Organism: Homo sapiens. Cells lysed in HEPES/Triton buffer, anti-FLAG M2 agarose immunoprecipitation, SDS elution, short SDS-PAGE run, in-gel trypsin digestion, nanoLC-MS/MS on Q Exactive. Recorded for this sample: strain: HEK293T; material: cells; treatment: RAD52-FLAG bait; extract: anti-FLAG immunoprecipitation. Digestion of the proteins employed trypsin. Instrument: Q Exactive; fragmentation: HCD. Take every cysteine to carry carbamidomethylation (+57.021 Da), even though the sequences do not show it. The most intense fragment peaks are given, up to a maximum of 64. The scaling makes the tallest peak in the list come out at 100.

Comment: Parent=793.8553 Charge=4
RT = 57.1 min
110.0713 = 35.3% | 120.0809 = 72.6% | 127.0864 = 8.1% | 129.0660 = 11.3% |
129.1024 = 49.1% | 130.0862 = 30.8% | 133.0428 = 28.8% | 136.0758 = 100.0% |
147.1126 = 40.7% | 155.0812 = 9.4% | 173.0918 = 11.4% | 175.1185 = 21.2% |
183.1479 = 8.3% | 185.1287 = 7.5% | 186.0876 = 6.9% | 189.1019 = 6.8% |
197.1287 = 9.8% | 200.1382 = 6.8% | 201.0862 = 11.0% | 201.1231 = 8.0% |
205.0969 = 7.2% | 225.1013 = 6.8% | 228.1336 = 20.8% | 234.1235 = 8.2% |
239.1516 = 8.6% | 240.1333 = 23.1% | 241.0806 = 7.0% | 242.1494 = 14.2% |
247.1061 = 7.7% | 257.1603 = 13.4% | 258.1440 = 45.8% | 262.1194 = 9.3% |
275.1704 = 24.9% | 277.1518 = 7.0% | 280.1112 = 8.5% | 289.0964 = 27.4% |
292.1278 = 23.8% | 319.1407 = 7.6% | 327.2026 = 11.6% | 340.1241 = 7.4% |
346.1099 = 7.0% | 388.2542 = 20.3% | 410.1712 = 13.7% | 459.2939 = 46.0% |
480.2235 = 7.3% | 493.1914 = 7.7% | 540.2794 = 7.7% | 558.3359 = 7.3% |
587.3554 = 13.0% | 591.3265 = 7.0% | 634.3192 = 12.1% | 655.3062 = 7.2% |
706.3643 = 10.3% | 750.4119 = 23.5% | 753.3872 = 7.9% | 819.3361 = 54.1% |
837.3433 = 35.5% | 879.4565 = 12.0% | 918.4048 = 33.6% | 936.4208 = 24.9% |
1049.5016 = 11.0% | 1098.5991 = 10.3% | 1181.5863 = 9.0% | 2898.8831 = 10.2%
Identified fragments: imm(Y) (136.0758), imm(F) (120.0809), b10-H2O+ (819.3361), y1-H2O+ (129.1024), y4+ (459.2939), y2-NH3+ (258.1440), y1+ (147.1126), b10+ (837.3433), imm(H) (110.0713), b11-H2O+ (918.4048), y1-NH3+ (130.0862), imm(C(cam)) (133.0428), int QC (289.0964), y2+ (275.1704), b11+ (936.4208), int QY (292.1278), y6+ (750.4119), int PAA (240.1333), y3+ (388.2542), int IQ (242.1494), b10-H2O++ (410.1712), y2-H2O+ (257.1603), y5+ (587.3554), y7+ (879.4565), int TA (173.0918), int AG (129.0660), int AE (201.0862), b12+ (1049.5016), int TA-H2O (155.0812), int AEEY (493.1914), y9++ (540.2794), int AI (185.1287), b3+ (340.1241), int FG (205.0969), int GQ (186.0876)
Top candidate: DSHPAAGGGSVLCFGQCQYTAEEYQAIQK, strong
Mass error: -3.3 ppm; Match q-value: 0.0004; Protein: DNA repair protein RAD52 homolog (RAD52, P43351); Residues: 13-41; Organism: Homo sapiens